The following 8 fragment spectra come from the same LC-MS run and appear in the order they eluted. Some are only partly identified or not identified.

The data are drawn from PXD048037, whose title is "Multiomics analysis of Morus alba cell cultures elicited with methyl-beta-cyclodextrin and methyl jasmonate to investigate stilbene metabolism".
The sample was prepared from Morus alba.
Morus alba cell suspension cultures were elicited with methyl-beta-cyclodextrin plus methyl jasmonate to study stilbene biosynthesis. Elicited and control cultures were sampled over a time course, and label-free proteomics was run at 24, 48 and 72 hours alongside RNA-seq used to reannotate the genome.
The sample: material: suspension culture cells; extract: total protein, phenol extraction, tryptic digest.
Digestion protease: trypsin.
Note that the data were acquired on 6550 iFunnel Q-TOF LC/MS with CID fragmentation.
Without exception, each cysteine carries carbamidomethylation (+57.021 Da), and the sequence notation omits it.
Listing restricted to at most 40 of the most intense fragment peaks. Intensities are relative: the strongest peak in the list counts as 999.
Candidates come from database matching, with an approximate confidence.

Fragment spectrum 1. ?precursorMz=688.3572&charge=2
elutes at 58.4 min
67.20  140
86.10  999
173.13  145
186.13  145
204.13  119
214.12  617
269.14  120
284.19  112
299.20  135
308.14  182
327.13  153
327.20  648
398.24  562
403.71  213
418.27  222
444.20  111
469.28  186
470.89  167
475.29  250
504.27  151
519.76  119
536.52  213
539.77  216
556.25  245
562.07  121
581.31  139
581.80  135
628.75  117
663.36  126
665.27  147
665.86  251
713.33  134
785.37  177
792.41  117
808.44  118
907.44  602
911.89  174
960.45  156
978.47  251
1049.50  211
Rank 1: (carb)-GILAADESTGTIGK - fairly high
Mass error: +0.6 ppm
Fragment ions:
418.27 y4
475.29 y5
663.36 y7
792.41 y8
907.44 y9
978.47 y10
1049.50 y11
581.80 y12^2
214.12 b2
327.20 b3
398.24 b4
469.28 b5
960.45 y10-H2O
299.20 a3
86.10 imm L/I

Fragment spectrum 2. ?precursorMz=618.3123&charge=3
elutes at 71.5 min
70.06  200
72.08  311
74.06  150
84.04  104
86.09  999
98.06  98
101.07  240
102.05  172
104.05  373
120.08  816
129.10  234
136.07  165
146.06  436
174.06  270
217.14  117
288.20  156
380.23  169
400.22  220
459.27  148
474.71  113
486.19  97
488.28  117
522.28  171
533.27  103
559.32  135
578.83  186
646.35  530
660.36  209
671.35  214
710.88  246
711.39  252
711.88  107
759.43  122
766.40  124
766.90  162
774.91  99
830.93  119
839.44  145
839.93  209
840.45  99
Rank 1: VFDK(carb)DQNGFISAAELR - very low
Fragment ions:
288.20 y2
488.28 y4
559.32 y5
646.35 y6
759.43 y7
380.23 y7^2
533.27 b4
400.22 y3-NH3
72.08 imm V
84.04 imm E-H2O
86.09 imm L/I
101.07 imm Q
102.05 imm E
120.08 imm F

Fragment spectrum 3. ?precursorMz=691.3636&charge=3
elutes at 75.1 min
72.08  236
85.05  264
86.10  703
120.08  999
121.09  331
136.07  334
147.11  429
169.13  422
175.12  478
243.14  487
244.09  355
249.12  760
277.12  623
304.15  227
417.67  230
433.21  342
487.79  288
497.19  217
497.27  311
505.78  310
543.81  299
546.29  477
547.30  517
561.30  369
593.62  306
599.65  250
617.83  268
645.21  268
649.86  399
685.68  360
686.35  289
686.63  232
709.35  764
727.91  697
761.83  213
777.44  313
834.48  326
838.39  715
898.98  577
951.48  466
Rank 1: ITLHLK(carb)EDQLEYLEER - very low; alternatively (carb)-ITLHLKEDQLEYLEER - very low
Fragment ions for the first candidate:
175.12 y1
433.21 y3
546.29 y4
709.35 y5
838.39 y6
951.48 y7
497.27 b8^2
561.30 b9^2
617.83 b10^2
685.68 parent-NH3^3
86.10 imm L/I
136.07 imm Y

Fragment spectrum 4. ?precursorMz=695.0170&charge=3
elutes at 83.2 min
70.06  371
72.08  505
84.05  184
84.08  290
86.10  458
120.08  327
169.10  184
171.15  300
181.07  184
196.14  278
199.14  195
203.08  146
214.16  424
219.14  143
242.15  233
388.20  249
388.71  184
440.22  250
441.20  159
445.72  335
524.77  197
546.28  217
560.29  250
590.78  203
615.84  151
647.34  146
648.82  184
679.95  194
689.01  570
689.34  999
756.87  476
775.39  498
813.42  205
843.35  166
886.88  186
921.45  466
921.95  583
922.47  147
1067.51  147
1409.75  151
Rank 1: not identified

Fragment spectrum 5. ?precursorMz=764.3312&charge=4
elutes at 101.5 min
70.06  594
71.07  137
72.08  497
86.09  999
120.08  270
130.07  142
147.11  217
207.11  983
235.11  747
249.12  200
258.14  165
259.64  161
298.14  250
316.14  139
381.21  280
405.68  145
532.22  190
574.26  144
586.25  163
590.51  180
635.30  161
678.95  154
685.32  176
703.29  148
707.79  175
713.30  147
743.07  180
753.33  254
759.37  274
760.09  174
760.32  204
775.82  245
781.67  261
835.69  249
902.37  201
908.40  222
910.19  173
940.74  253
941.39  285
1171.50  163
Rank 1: SFVSEYPIVSIEDPFDQDDWEHYAK and a potassium ion in place of a proton (+37.956 Da), position not fixed by the fragments - low
Fragment ions:
147.11 y1
381.21 y3
259.64 y4^2
532.22 y8^2
775.82 y12^2
1171.50 y19^2
835.69 y20^3
940.74 y23^3
235.11 b2
713.30 b6
207.11 a2
685.32 a6
70.06 imm P
72.08 imm V
86.09 imm L/I
120.08 imm F

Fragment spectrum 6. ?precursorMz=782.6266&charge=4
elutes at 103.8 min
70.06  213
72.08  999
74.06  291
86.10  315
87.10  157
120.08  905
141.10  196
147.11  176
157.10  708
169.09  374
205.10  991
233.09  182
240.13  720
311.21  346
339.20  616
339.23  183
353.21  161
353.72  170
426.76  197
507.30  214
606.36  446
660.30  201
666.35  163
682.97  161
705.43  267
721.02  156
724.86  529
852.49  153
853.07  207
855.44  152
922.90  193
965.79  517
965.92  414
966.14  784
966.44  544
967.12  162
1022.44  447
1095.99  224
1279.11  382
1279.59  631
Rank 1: no reliable match

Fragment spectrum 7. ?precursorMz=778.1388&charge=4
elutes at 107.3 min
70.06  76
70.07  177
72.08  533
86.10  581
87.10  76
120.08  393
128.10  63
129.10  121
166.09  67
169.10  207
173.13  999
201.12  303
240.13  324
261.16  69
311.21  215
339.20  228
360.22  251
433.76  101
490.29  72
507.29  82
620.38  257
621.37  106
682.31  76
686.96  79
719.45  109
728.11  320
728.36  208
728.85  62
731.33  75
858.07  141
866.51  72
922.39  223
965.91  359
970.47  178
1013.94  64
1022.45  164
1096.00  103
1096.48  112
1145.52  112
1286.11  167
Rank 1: TVPAAVPAIVFLSGGQSEEEATLNLNAMNK and a potassium ion in place of a proton (+37.956 Da), position not fixed by the fragments - low
Fragment ions:
261.16 y2
922.39 y17^2
965.91 y18^2
1022.45 y19^2
1096.00 y20^2
1145.52 y21^2
1286.11 y24^2
728.11 y28^4
201.12 b2
129.10 y1-H2O
1013.94 y19-NH3^2
173.13 a2
169.10 int PA
240.13 int PAA
339.20 int VPAA
507.29 int PAAVPA
70.07 imm P
72.08 imm V
86.10 imm L/I
120.08 imm F
728.36 y28^4 M+1

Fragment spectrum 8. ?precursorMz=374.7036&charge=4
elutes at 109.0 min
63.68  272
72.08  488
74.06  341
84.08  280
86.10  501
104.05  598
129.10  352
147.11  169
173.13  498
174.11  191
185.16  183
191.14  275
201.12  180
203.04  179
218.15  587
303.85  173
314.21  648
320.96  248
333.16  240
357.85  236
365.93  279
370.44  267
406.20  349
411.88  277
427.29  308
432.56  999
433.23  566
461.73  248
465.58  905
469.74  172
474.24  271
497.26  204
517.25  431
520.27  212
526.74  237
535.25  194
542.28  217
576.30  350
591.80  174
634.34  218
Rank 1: TVLIMELINNVAK plus a calcium ion in place of two protons (+37.947 Da), site not determined - fairly high
From protein: ATP synthase subunit beta (L484_025862, W9R2H6)
Fragment ions:
74.06 y1^2
218.15 y2
469.74 y8^2
535.25 y9^2
591.80 y10^2
201.12 b2
314.21 b3
427.29 b4
526.74 y9-NH3^2
173.13 a2
370.44 parent-NH3^4
72.08 imm V
84.08 imm K-NH3
86.10 imm L/I
104.05 imm M